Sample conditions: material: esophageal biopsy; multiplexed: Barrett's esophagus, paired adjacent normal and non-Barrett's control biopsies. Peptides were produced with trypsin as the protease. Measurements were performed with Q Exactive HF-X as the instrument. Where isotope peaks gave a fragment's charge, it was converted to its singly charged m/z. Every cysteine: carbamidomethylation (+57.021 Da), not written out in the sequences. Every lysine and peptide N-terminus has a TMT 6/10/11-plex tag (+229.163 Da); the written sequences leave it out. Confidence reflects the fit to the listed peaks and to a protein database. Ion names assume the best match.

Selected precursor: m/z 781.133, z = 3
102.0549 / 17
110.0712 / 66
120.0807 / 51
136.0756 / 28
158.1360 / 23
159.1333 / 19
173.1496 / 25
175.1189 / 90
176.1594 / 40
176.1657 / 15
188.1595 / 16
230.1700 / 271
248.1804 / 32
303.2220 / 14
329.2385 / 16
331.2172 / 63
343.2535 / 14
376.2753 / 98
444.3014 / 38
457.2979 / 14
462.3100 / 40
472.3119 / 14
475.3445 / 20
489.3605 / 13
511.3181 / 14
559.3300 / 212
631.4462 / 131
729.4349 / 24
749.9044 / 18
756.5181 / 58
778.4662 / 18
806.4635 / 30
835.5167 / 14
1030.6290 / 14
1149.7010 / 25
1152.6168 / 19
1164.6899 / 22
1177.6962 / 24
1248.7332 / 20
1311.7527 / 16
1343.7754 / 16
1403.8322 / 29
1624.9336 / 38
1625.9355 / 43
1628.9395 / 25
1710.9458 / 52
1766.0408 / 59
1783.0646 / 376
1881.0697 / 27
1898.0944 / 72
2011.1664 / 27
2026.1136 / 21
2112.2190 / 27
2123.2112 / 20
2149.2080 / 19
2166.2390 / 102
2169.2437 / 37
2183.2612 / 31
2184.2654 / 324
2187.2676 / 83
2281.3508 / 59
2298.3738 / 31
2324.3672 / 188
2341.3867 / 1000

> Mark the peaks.
- 175.1189: y1 +R
- 631.4462: y3 +KV
- 1164.6899: y8
- 1311.7527: y9 +F
- 1783.0646: y11 +NK
- 1898.0944: y12 +N[Deamidated]
- 2011.1664: y13 +L
- 331.2172: b1 +T
- 444.3014: b2 +L
- 559.3300: b3 +N[Deamidated]
- 1030.6290: b5 +NK
- 1177.6962: b6 +F
- 1248.7332: b7 +A
- 1710.9458: b11
- 1766.0408: y11-NH3
- 1881.0697: y12-NH3
- 303.2220: a1
- 1149.7010: a6
- 2341.3867: precursor
- 120.0807: immonium F
- 230.1700: tag ion

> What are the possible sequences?
TLN[Deamidated]NKFASFIDKVR
Assignment confidence: 0.98
Also possible: n/a

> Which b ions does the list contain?
b1, b2, b3, b5, b6, b7 and b11.